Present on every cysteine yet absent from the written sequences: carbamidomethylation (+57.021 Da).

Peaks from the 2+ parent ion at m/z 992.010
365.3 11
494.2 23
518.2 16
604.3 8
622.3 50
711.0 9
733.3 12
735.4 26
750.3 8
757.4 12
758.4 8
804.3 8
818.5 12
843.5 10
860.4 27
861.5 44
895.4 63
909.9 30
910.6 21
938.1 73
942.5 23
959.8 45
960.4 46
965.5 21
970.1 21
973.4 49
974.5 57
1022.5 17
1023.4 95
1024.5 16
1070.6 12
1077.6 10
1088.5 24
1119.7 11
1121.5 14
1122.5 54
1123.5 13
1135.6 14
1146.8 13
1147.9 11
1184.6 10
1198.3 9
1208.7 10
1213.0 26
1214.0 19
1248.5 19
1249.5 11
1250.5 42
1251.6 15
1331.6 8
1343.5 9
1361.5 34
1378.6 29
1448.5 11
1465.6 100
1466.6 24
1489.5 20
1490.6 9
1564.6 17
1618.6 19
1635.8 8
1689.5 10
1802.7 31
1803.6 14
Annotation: {"365.3": "y3 +ALR[+6.0201]", "494.2": "y4 +E", "622.3": "y5 +Q", "735.4": "y6 +I", "895.4": "y7 +C", "1023.4": "y8 +Q", "1122.5": "y9 +V", "1250.5": "y10 +Q", "1378.6": "y11 +Q", "1465.6": "y12 +S", "1564.6": "y13 +V", "1635.8": "y14 +A", "818.5": "y14++", "518.2": "b5", "733.3": "b7 +SQ", "861.5": "b8 +Q", "960.4": "b9 +V", "1088.5": "b10 +Q", "1248.5": "b11 +C", "1361.5": "b12 +I", "1489.5": "b13 +Q", "1618.6": "b14 +E", "1802.7": "b16 +AL", "604.3": "y5-H2O", "1343.5": "b12-H2O", "1024.5": "y8 M+1", "1123.5": "y9 M+1", "1249.5": "b11 M+1", "1251.6": "y10 M+1", "1466.6": "y12 M+1", "1490.6": "b13 M+1", "1803.6": "b16 M+1"}
Possible sequences: {"M[+15.9949]LSAVSQQVQCIQEALR[+6.0201]": "99%"}
Monoisotopic mass: 1982.0021 Da
Matched intensity: 59%
Cleavages seen: 13 of 16
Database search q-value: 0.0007
Protein's organism: Homo sapiens
Neutral mass: 1982.005 Da
Order not shown by the fragments: M1-S3, A15-L16

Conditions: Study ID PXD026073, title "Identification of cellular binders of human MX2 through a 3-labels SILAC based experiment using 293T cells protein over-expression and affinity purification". The origin of the sample is Homo sapiens. Protein digestion was performed with trypsin. The experiment used LTQ Orbitrap Velos as its mass spectrometer. Expect fragment mass errors of up to 0.5 m/z.